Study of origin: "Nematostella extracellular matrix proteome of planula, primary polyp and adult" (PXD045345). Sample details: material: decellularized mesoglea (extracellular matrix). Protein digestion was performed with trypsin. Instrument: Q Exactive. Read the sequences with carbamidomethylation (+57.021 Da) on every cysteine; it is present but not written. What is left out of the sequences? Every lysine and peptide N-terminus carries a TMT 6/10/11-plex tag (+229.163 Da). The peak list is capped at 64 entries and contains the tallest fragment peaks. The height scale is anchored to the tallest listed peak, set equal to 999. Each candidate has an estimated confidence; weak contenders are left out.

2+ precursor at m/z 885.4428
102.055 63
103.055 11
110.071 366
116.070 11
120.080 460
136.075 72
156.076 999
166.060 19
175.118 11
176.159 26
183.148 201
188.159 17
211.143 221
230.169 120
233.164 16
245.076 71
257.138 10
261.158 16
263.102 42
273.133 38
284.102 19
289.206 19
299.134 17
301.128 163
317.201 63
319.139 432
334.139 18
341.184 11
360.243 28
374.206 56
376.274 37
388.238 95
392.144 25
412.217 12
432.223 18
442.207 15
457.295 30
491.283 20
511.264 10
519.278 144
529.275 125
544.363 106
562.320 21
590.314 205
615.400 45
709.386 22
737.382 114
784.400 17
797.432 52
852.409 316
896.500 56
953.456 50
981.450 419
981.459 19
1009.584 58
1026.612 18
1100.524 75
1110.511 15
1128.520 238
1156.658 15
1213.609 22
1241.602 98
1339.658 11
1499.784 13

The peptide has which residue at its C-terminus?
Histidine, H.

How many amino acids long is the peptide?
Residue count: 13.

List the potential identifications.
#1 SAMAFDEFLPIYH 0.99

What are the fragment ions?
156.076 = y1; 319.139 = y2; 432.223 = y3; 529.275 = y4; 317.201 = b1; 388.238 = b2; 519.278 = b3; 590.314 = b4; 737.382 = b5; 852.409 = b6; 981.459 = b7; 1128.520 = b8; 1241.602 = b9; 301.128 = y2-H2O; 511.264 = y4-H2O; 1110.511 = b8-H2O; 289.206 = a1; 360.243 = a2; 491.283 = a3; 562.320 = a4; 709.386 = a5; 953.456 = a7; 1100.524 = a8; 1213.609 = a9; 183.148 = internal LP-CO; 211.143 = internal LP; 233.164 = internal FL-CO; 245.076 = internal DE; 261.158 = internal FL; 263.102 = internal FD; 334.139 = internal AFD; 374.206 = internal PIY; 392.144 = internal FDE; 102.055 = immonium E; 110.071 = immonium H; 120.080 = immonium F; 136.075 = immonium Y; 230.169 = whole tag

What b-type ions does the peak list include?
b1, b2, b3, b4, b5, b6, b7, b8 and b9.

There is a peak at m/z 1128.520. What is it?
The peak at m/z 1128.520 comes from b8, that is, the first 8 residues (SAMAFDEF), charge 1+.